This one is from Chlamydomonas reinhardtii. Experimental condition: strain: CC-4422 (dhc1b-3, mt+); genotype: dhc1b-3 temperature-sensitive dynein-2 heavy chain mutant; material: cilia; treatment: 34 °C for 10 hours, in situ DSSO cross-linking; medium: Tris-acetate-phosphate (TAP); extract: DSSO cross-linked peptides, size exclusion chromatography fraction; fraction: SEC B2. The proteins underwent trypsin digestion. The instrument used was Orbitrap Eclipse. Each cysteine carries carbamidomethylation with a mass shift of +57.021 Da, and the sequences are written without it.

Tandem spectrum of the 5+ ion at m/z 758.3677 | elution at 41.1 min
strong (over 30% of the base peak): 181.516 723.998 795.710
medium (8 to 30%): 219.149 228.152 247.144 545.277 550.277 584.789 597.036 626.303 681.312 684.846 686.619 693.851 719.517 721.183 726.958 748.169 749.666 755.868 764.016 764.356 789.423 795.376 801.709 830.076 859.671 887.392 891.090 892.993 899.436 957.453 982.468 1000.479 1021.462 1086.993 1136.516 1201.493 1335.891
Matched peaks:
- b2 +FV, 247.144
- b8, 887.392
- b9 +L, 1000.479
- y19-H2O(2+), 1021.462
- y21-NH3(2+), 1136.516
- b9-H2O, 982.468
- a2, 219.149
Proposed peptide: FVGTGYFDLVSTVITQGTSSTNALKGSTEEEQFHH, 60%; alternatively none of these, 40%
Measured neutral mass: 3786.802 Da